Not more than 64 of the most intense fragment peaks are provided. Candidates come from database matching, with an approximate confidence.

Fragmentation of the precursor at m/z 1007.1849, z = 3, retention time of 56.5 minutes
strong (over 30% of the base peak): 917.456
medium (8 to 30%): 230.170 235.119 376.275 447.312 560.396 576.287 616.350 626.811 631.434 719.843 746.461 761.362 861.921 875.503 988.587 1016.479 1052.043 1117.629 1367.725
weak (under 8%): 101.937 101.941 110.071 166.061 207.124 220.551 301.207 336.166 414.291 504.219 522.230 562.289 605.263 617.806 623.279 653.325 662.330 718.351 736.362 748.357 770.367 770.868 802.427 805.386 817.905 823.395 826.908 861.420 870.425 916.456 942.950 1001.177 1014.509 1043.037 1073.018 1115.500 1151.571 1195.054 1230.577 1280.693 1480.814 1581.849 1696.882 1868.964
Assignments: y1 376.275; y2 447.312; y3 560.396; y4 631.434; y5 746.461; y6 875.503; y7 988.587; y8 1117.629; y9 1280.693; y10 1367.725; y11 1480.814; y12 1581.849; y13 1696.882; y15 1868.964; y17 2+ 1052.043; b1 301.207; b2 414.291; b4 616.350; b5 802.427; b6 917.456; b7 1014.509; b8 1151.571; b8 2+ 576.287; b9 2+ 626.811; b10 2+ 662.330; b11 2+ 719.843; b12 2+ 770.367; b13 2+ 826.908; b14 2+ 870.425; b16 2+ 1016.479; b17 2+ 1073.018; b19 2+ 1195.054; b20 2+ 1230.577; y17-H2O 2+ 1043.037; b9-H2O 2+ 617.806; b10-H2O 2+ 653.325; b12-H2O 2+ 761.362; b13-H2O 2+ 817.905; b14-H2O 2+ 861.420; b15-H2O 2+ 942.950; parent-H2O 3+ 1001.177; int. PH-CO 207.124; int. PH 235.119; int. PHT 336.166; int. PHTAD 522.230; int. PHTADT 623.279; imm. H 110.071; tag ion 230.170; b12 2+ M+1 770.868; b14-H2O 2+ M+1 861.921
Putative peptide: [TMT6plex]-ALSDWDPHTADTLSYEIEDALAK[TMT6plex]
Estimated confidence: high, 99%
Next best: -
Modifications: a TMT 6/10/11-plex tag on the N-terminus and a TMT 6/10/11-plex tag on K23; Calculated monoisotopic mass: 3018.5228 Da; Matched intensity: 92%; From protein: Uncharacterized protein (DQK91_13300, A0A6P1ZIF1); Observed mass: 3018.533 Da; Order not fixed by the main ion series: S3-D4

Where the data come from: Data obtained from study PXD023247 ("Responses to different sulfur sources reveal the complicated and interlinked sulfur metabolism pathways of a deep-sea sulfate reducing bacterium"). The biological source of the sample is Oceanidesulfovibrio marinus. Sample details: run type: fraction series; strain: CS1; material: cells. The proteins underwent trypsin digestion. Spectra from Q Exactive Plus, fragmentation method HCD.